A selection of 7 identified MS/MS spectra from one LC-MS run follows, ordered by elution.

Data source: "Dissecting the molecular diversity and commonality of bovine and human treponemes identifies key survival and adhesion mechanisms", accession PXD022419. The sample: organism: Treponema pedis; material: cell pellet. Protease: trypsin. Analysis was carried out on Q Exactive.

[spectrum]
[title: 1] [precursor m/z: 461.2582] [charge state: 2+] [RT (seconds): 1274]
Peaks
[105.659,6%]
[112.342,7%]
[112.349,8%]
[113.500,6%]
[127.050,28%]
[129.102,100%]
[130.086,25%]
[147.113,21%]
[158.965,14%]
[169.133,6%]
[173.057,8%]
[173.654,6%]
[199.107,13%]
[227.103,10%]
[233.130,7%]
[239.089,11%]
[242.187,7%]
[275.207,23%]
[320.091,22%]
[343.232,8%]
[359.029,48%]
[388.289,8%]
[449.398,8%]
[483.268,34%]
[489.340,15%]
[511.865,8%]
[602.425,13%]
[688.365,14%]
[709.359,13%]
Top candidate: GDM[Oxidation]LTIKK
How sure: 0.99
Error: +1.9 ppm | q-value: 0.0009 | Order not fixed by the main ion series: G1-D2
Interpreted peaks:
m/z 129.102: y1-18
m/z 130.086: y1-17
m/z 275.207: y2
m/z 320.091: b3
m/z 147.113: y1
m/z 489.340: y4
m/z 602.425: y5
m/z 343.232: int. TIK
m/z 173.057: b2
m/z 388.289: y3

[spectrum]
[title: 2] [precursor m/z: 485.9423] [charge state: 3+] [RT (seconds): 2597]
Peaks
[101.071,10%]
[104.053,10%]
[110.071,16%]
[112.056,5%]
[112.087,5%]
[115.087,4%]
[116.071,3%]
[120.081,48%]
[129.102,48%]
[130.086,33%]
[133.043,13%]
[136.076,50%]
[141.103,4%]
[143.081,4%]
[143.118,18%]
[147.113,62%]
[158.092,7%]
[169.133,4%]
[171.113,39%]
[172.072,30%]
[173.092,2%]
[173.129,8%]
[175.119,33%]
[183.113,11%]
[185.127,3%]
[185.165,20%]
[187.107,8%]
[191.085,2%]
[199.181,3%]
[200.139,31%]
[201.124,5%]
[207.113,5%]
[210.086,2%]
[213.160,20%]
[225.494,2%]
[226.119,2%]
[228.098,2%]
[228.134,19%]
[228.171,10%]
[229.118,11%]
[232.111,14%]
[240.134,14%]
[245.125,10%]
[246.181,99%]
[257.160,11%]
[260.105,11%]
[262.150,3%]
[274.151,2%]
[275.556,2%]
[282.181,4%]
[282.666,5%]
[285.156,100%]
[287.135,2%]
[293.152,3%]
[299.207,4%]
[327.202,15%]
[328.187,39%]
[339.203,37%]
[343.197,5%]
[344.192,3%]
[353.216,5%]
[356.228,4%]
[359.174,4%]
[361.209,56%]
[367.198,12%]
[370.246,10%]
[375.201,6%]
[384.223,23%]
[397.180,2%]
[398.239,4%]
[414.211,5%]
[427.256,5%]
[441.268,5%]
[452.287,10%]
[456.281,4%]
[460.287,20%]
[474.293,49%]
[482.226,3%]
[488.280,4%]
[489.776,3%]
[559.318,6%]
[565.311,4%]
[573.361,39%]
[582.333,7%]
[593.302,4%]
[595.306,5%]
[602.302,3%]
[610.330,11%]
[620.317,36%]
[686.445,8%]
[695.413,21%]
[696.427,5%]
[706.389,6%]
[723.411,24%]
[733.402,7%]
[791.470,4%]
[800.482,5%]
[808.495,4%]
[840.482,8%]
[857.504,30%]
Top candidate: QERPVLLC[Carbamidomethyl]VVSR
How sure: 0.90
Error: +1.6 ppm | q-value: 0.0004 | Order not fixed by the main ion series: Q1-R3, P4-V5
Interpreted peaks:
m/z 620.317: y5
m/z 175.119: y1
m/z 723.411: b6
m/z 460.287: y4
m/z 133.043: immonium C(cam)
m/z 610.330: b5
m/z 245.125: y2-17
m/z 101.071: a1
m/z 158.092: y1-17
m/z 733.402: y6
m/z 582.333: a5
m/z 706.389: b6-17
m/z 414.211: b3
m/z 112.087: immonium R-17
m/z 593.302: b5-17
m/z 262.150: y2
m/z 602.302: y5-18
m/z 344.192: y3-17
m/z 397.180: b3-17
Further peaks fit a co-eluting peptide: LGNLVIDVK [z=2] - y1 147.113, b2 171.113, y2 246.181, b3 285.156, y3 361.209, b4 398.239, y4 474.293, y5 573.361, y6 686.445, y7 800.482, y8 857.504

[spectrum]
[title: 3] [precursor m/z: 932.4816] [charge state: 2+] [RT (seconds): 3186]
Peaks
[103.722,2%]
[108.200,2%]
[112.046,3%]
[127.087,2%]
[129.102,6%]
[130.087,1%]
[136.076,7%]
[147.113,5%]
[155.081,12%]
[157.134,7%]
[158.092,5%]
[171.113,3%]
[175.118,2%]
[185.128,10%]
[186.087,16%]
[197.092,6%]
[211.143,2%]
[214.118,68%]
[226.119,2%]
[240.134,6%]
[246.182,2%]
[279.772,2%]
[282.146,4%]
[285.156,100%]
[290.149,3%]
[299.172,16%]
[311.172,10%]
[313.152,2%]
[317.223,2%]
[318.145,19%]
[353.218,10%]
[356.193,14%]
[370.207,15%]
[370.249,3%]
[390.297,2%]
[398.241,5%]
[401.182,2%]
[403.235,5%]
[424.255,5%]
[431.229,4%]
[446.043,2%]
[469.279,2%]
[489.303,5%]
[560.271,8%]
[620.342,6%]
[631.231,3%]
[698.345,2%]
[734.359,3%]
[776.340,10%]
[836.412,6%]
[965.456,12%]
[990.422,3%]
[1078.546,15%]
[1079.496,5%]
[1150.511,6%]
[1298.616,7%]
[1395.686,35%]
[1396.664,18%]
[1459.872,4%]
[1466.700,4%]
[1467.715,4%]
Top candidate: VNAIAPGYIETDMTAAVK
How sure: 0.99
Error: +2.1 ppm | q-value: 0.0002 | Order not fixed by the main ion series: V1-N2, G7-Y8, T11-D12, T14-A15
Interpreted peaks:
m/z 285.156: b3
m/z 214.118: b2
m/z 1395.686: y13
m/z 318.145: int. PGY
m/z 299.172: int. NAI
m/z 186.087: int. NA
m/z 370.207: int. NAIA
m/z 1078.546: y10
m/z 155.081: int. PG
m/z 965.456: y9
m/z 353.218: int. AIAP
m/z 185.128: int. AI
m/z 560.271: int. PGYIE
m/z 157.134: int. AI-28
m/z 1298.616: y12
m/z 136.076: immonium Y
m/z 129.102: y1-18
m/z 836.412: y8
m/z 620.342: y6
m/z 197.092: b2-17
m/z 147.113: y1
m/z 158.092: int. NA-28
m/z 398.241: b4
m/z 489.303: y5
m/z 1467.715: y14 13C
m/z 431.229: int. PGYI
m/z 1466.700: y14
m/z 171.113: int. AV
m/z 698.345: y13^2
m/z 469.279: b5
m/z 317.223: y3
m/z 246.182: y2
m/z 226.119: int. APG
m/z 127.087: int. PG-28
m/z 130.087: y1-17

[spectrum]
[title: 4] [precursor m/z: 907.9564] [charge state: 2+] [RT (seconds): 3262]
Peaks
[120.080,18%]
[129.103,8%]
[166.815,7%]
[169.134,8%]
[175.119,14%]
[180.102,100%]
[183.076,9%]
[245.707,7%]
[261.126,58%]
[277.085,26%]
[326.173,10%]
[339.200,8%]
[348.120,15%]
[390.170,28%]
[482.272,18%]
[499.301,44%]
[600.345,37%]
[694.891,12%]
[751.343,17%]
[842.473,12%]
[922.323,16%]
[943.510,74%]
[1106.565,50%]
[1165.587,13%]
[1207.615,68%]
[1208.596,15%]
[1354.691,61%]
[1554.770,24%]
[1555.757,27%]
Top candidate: LM[Oxidation]EAFTYTLETPINR
How sure: 0.99
Error: +3.4 ppm | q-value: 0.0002 | Order not fixed by the main ion series: L1-M2, L9-E10, P12-N14
Interpreted peaks:
m/z 943.510: y8
m/z 1207.615: y10
m/z 1354.691: y11
m/z 261.126: b2
m/z 1106.565: y9
m/z 499.301: y4
m/z 600.345: y5
m/z 390.170: b3
m/z 277.085: int. M[Oxidation]E
m/z 1554.770: y13
m/z 120.080: immonium F
m/z 482.272: y4-17
m/z 348.120: int. M[Oxidation]EA
m/z 175.119: y1
m/z 842.473: y7
m/z 326.173: b3-64

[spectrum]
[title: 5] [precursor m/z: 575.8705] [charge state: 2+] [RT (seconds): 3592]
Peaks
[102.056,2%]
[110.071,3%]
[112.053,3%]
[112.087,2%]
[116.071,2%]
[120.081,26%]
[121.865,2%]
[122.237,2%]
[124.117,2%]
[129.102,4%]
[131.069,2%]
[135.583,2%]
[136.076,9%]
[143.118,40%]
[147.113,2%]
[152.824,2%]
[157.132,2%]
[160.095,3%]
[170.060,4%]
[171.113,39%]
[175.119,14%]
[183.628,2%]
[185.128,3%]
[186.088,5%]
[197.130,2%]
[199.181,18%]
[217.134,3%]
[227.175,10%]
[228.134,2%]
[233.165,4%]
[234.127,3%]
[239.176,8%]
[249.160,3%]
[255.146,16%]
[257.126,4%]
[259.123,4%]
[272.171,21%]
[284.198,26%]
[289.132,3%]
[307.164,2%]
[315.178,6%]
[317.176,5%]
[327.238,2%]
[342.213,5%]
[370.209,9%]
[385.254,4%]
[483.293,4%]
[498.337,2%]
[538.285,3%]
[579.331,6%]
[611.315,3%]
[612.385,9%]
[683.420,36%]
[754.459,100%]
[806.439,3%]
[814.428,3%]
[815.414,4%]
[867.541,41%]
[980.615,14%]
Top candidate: GILIAANLLPR
How sure: 0.99
Error: +2.7 ppm | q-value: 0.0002 | Order not fixed by the main ion series: G1-I2
Interpreted peaks:
m/z 754.459: y7
m/z 867.541: y8
m/z 143.118: a2
m/z 171.113: b2
m/z 683.420: y6
m/z 284.198: b3
m/z 272.171: y2
m/z 199.181: int. IL-28
m/z 255.146: y2-17
m/z 980.615: y9
m/z 175.119: y1
m/z 227.175: int. IL
m/z 612.385: y5
m/z 370.209: int. IAAN
m/z 342.213: y6^2
m/z 186.088: int. AN
m/z 385.254: y3
m/z 257.126: int. AAN
m/z 185.128: int. IA
m/z 498.337: y4
m/z 228.134: int. NL
m/z 157.132: int. IA-28
m/z 112.087: immonium R-17

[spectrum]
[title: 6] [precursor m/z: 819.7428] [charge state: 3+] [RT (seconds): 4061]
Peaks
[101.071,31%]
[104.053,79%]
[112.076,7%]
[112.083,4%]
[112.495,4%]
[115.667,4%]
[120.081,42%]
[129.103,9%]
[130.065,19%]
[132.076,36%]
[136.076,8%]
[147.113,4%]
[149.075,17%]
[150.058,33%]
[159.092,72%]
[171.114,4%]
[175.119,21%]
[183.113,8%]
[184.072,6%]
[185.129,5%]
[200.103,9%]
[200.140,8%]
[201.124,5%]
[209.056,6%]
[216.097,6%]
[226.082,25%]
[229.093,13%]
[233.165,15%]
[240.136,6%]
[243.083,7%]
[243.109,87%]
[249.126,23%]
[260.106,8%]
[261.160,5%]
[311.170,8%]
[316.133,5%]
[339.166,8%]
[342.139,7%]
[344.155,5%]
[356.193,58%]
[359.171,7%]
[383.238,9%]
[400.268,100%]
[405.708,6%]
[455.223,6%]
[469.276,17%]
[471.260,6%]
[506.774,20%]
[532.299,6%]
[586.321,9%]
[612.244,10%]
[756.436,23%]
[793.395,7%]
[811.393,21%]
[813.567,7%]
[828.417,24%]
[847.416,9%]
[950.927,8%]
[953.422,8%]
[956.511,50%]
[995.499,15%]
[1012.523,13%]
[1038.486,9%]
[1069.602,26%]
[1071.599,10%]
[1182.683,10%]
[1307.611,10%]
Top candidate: MQDDITDGVNWLIAEGIADPKR
How sure: 0.90
Error: +2.4 ppm | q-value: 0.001 | Order not fixed by the main ion series: M1-Q2, D3-W11, A14-E15, G16-D19, P20-K21
Interpreted peaks:
m/z 400.268: y3
m/z 104.053: immonium M
m/z 159.092: immonium W
m/z 956.511: y9
m/z 101.071: immonium Q
m/z 1069.602: y10
m/z 756.436: y7
m/z 175.119: y1
m/z 1182.683: y11
m/z 383.238: y3-17
m/z 260.106: b2

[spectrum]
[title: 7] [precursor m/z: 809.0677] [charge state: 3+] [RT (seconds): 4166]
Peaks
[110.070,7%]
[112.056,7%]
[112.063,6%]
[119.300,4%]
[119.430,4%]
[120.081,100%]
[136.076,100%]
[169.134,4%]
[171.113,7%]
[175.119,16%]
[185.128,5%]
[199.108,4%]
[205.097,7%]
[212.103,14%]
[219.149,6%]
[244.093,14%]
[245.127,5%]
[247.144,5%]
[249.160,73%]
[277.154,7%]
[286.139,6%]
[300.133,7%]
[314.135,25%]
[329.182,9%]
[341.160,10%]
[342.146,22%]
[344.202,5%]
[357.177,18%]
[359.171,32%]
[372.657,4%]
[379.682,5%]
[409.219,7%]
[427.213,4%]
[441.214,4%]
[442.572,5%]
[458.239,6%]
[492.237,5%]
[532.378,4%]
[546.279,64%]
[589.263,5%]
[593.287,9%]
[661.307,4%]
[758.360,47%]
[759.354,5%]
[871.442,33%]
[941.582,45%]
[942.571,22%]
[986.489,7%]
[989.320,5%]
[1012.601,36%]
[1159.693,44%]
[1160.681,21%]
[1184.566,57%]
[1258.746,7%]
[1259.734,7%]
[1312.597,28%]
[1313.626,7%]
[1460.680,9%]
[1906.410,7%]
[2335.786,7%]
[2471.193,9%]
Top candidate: YIGDAIVSFFGAPTDLPDHAYR
How sure: 0.90
Error: +2.6 ppm | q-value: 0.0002 | Order not fixed by the main ion series: Y1-I2, G3-A12, P13-D15, A20-Y21
Interpreted peaks:
m/z 120.081: immonium F
m/z 136.076: immonium Y
m/z 249.160: a2
m/z 546.279: y4
m/z 1184.566: y10
m/z 758.360: y6
m/z 871.442: y7
m/z 314.135: int. PTD
m/z 357.177: int. IGDA
m/z 175.119: y1
m/z 244.093: int. GDA
m/z 277.154: b2
m/z 171.113: int. IG
m/z 409.219: y3
m/z 110.070: immonium H
m/z 205.097: int. FG
m/z 286.139: int. IGD
m/z 185.128: int. AI
m/z 379.682: y6^2
m/z 661.307: y5
m/z 199.108: int. PT